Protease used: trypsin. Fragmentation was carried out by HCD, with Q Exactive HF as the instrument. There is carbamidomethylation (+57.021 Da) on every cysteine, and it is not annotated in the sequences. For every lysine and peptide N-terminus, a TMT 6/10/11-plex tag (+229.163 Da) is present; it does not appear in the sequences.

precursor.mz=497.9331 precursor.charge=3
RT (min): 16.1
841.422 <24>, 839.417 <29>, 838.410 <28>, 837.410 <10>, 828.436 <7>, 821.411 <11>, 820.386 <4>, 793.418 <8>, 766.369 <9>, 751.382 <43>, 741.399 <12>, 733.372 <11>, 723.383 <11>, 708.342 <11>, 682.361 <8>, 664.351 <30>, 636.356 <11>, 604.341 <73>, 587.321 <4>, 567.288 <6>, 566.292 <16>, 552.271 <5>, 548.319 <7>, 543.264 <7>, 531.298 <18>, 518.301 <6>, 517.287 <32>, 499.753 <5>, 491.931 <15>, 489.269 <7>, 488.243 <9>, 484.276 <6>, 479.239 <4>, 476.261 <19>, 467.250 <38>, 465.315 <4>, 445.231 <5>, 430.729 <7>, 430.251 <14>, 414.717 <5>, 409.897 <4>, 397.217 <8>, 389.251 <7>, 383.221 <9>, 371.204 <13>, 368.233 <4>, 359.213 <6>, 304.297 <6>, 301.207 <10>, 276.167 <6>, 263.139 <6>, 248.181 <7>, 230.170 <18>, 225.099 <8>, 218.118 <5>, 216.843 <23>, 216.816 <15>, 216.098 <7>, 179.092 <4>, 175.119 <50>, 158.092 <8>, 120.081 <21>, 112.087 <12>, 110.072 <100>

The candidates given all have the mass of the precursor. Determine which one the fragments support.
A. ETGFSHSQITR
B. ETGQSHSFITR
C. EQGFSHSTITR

A.

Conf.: near certain
Ion assignments: 110.072: imm. H, 112.087: imm. R-NH3, 120.081: imm. F, 158.092: y1-NH3, 175.119: y1, 216.098: internal SQ, 225.099: internal SH, 230.170: intact tag, 276.167: y2, 359.213: b1, 371.204: y6^2, 389.251: y3, 414.717: y7^2, 479.239: b7-H2O^2, 488.243: b7^2, 491.931: p-H2O^3, 517.287: b3, 543.264: b8-H2O^2, 552.271: b8^2, 567.288: y10^2, 587.321: y5-NH3, 604.341: y5, 636.356: a4, 664.351: b4, 723.383: y6-H2O, 733.372: b5-H2O, 741.399: y6, 751.382: b5, 828.436: y7